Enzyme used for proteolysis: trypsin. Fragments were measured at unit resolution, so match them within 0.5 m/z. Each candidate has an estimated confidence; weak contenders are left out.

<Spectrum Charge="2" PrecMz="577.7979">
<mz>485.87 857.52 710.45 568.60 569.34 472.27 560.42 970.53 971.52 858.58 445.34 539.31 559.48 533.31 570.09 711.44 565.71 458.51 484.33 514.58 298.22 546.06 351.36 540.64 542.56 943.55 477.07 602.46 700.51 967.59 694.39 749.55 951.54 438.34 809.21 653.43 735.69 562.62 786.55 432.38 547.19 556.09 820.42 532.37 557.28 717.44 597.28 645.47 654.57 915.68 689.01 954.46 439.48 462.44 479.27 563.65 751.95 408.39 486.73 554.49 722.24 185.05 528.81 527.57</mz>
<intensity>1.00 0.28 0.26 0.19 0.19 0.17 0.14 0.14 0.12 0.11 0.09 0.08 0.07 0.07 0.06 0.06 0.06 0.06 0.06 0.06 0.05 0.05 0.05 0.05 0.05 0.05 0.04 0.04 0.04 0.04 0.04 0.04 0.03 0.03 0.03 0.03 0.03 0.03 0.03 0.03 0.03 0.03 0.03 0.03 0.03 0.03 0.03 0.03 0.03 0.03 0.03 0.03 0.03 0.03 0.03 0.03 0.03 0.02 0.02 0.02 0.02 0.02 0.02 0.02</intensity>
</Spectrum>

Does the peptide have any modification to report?
Yes. Mods: oxidation on M4.

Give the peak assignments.
298.22 → b3
351.36 → y3
438.34 → y4
445.34 → b4
484.33 → b5-H2O
485.87 → y9++
539.31 → y5
568.60 → prec-H2O++
653.43 → y6
700.51 → b7-NH3
710.45 → y7
711.44 → y7 isotope
717.44 → b7
786.55 → b8-H2O
857.52 → y8
858.58 → y8 isotope
951.54 → b9
970.53 → y9

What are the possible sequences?
AIIM(ox)GNTSFGK
Confidence: confident
Alternative assignments: none

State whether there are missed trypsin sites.
Count: 0.

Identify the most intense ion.
That peak, m/z 485.87, is y9++: the last 9 residues (IMGNTSFGK), charge 2+.

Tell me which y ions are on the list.
y3, y4, y5, y6, y7, y8 and y9.